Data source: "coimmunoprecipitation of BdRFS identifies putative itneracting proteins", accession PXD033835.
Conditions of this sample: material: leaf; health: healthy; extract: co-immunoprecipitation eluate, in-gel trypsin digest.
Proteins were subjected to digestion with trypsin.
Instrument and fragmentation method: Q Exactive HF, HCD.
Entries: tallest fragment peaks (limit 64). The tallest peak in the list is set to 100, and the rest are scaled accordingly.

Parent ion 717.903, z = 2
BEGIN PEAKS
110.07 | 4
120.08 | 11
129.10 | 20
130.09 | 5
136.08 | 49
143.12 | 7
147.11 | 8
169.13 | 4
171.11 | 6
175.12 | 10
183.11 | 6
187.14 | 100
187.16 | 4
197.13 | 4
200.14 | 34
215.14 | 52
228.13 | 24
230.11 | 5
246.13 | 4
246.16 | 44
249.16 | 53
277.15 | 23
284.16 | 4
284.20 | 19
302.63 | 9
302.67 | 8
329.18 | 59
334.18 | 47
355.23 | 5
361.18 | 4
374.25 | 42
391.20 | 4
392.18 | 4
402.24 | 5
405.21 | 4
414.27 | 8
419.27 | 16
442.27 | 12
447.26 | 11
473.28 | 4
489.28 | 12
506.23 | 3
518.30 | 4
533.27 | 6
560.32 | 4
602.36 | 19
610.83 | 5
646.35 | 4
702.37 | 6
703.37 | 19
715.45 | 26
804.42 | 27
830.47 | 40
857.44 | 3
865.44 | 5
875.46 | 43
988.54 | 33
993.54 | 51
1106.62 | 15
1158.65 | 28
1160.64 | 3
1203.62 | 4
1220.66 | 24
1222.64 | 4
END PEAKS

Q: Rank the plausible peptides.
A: YIGLLATGLTADAR 99%

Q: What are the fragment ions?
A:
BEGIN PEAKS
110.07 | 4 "unassigned"
120.08 | 11 "unassigned"
129.10 | 20 "unassigned"
130.09 | 5 "unassigned"
136.08 | 49 "immonium Y"
143.12 | 7 "unassigned"
147.11 | 8 "unassigned"
169.13 | 4 "unassigned"
171.11 | 6 "unassigned"
175.12 | 10 "y(1)"
183.11 | 6 "unassigned"
187.14 | 100 "unassigned"
187.16 | 4 "unassigned"
197.13 | 4 "unassigned"
200.14 | 34 "unassigned"
215.14 | 52 "unassigned"
228.13 | 24 "unassigned"
230.11 | 5 "internal-ATG"
246.13 | 4 "unassigned"
246.16 | 44 "y(2)"
249.16 | 53 "a(2)"
277.15 | 23 "b(2)"
284.16 | 4 "unassigned"
284.20 | 19 "internal-IGL"
302.63 | 9 "unassigned"
302.67 | 8 "unassigned"
329.18 | 59 "unassigned"
334.18 | 47 "b(3)"
355.23 | 5 "internal-GLLA"
361.18 | 4 "y(3)"
374.25 | 42 "unassigned"
391.20 | 4 "unassigned"
392.18 | 4 "unassigned"
402.24 | 5 "unassigned"
405.21 | 4 "unassigned"
414.27 | 8 "unassigned"
419.27 | 16 "a(4)"
442.27 | 12 "unassigned"
447.26 | 11 "b(4)"
473.28 | 4 "unassigned"
489.28 | 12 "unassigned"
506.23 | 3 "unassigned"
518.30 | 4 "unassigned"
533.27 | 6 "y(5)"
560.32 | 4 "unassigned"
602.36 | 19 "unassigned"
610.83 | 5 "unassigned"
646.35 | 4 "y(6)"
702.37 | 6 "unassigned"
703.37 | 19 "y(7)"
715.45 | 26 "unassigned"
804.42 | 27 "y(8)"
830.47 | 40 "unassigned"
857.44 | 3 "unassigned"
865.44 | 5 "unassigned"
875.46 | 43 "y(9)"
988.54 | 33 "y(10)"
993.54 | 51 "unassigned"
1106.62 | 15 "unassigned"
1158.65 | 28 "y(12)"
1160.64 | 3 "unassigned"
1203.62 | 4 "unassigned"
1220.66 | 24 "unassigned"
1222.64 | 4 "unassigned"
END PEAKS
Probably co-isolated: TLNLYDILDARK (2+, m/z 717.90): 147.11 -> y(1) | 215.14 -> b(2) | 329.18 -> b(3) | 374.25 -> y(3) | 442.27 -> b(4) | 489.28 -> y(4) | 602.36 -> y(5) | 715.45 -> y(6) | 830.47 -> y(7) | 993.54 -> y(8) | 1106.62 -> y(9) | 1220.66 -> y(10)